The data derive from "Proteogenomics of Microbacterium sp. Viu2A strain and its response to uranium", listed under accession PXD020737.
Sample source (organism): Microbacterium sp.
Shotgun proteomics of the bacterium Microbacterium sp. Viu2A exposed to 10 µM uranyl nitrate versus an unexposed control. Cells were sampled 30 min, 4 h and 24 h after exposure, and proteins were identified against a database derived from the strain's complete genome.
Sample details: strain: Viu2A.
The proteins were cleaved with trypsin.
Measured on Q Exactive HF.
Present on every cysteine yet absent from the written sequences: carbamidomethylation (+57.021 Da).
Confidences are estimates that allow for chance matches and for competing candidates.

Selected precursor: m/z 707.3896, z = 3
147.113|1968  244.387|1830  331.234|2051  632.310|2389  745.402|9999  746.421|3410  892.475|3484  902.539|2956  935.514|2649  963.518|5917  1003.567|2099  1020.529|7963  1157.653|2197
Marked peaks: y1 147.113; y3 331.234; b6 632.310; b7 745.402; b8 892.475; y9 902.539; a9 935.514; b9 963.518; y10 1003.567; b10 1020.529; y12 1157.653
Potential peptides:
#1 RPSGSFIFAGPTGVGKTELAK | 90%
Molecular formula: C96H154N26O28
Intensity explained: 89%
Bonds covered: 9 of 20
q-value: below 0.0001
Precursor neutral mass: 2119.147 Da